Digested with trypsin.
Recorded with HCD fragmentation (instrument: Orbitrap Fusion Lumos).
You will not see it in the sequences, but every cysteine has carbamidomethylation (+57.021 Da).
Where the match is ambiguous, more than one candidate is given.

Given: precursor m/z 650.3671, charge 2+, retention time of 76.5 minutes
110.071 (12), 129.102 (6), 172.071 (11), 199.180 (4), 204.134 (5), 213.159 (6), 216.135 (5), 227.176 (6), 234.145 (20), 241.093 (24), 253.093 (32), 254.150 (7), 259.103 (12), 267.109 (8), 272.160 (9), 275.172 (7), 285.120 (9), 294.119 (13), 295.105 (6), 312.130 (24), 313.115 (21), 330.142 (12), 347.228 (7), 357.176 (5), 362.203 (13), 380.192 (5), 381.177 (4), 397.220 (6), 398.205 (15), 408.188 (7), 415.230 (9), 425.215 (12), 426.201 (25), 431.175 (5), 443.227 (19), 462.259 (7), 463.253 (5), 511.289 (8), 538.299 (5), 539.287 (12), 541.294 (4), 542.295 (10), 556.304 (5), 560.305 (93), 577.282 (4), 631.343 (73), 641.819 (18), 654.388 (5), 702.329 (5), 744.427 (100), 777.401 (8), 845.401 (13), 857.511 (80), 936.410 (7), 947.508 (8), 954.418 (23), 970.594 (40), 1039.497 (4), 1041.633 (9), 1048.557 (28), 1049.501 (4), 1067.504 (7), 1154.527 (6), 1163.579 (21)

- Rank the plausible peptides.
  {"GNSALIIAPTSAGK": 0.99}

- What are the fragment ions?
  204.134 is y2+, 275.172 is y3+, 362.203 is y4+, 463.253 is y5+, 560.305 is y6+, 631.343 is y7+, 744.427 is y8+, 857.511 is y9+, 970.594 is y10+, 1041.633 is y11+, 172.071 is b2+, 259.103 is b3+, 330.142 is b4+, 443.227 is b5+, 556.304 is b6+, 129.102 is y1-H2O+, 542.295 is y6-H2O+, 241.093 is b3-H2O+, 312.130 is b4-H2O+, 313.115 is b4-NH3+, 425.215 is b5-H2O+, 426.201 is b5-NH3+, 538.299 is b6-H2O+, 539.287 is b6-NH3+, 415.230 is a5+, 199.180 is internal-LI-CO, 227.176 is internal-LI, 254.150 is internal-SAL-H2O, 272.160 is internal-SAL, 357.176 is internal-APTS

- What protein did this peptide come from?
  Uncharacterized helicase C28H8.3 (C28H8.3, Q09475), residues 799 to 812.

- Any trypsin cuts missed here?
  Missed cleavages: none.

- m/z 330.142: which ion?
  The peak at m/z 330.142 belongs to b4+, i.e. the first 4 residues (GNSA), charge 1+.

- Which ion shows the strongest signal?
  m/z 744.427 is labelled y8+, which refers to the last 8 residues (IAPTSAGK), charge 1+.